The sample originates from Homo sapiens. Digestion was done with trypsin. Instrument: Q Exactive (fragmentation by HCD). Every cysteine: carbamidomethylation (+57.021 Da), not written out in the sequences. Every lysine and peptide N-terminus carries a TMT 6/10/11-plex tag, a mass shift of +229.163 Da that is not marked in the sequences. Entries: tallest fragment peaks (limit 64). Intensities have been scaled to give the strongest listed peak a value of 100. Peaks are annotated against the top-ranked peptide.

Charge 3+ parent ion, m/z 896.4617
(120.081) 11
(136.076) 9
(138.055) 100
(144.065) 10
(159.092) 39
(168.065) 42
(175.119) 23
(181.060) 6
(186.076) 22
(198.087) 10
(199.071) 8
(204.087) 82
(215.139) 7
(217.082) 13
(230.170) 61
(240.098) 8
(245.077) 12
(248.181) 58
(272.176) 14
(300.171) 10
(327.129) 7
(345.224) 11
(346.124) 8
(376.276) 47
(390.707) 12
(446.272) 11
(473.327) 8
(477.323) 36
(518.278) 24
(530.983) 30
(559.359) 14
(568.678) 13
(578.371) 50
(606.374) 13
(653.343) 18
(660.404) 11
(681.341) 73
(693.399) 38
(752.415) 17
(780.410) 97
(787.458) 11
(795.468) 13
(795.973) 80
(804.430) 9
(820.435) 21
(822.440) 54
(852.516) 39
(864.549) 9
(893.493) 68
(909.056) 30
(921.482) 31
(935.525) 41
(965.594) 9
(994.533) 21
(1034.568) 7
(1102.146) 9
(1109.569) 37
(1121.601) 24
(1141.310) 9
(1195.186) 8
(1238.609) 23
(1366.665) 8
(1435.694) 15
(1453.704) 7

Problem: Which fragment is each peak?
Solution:
ion	m/z
imm(Y)	136.076
imm(W)	159.092
internal-TD-18	199.071
internal-LT	215.139
internal-TD	217.082
intact tag	230.170
internal-DE	245.077
internal-LW-28	272.176
internal-LW	300.171
internal-TDE	346.124
y1	376.276
y2	477.323
b3	518.278
y3	578.371
a4	653.343
b4	681.341
y4	693.399
a5	752.415
b5	780.410
y5-18	804.430
y5	822.440
b6	893.493
y6	935.525
b7	994.533
b8	1109.569
y7	1121.601
b9	1238.609
b10	1366.665
b11-18	1435.694
b11	1453.704

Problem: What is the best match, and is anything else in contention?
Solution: SSNYVLTDEQSLWIEDTTK - 99%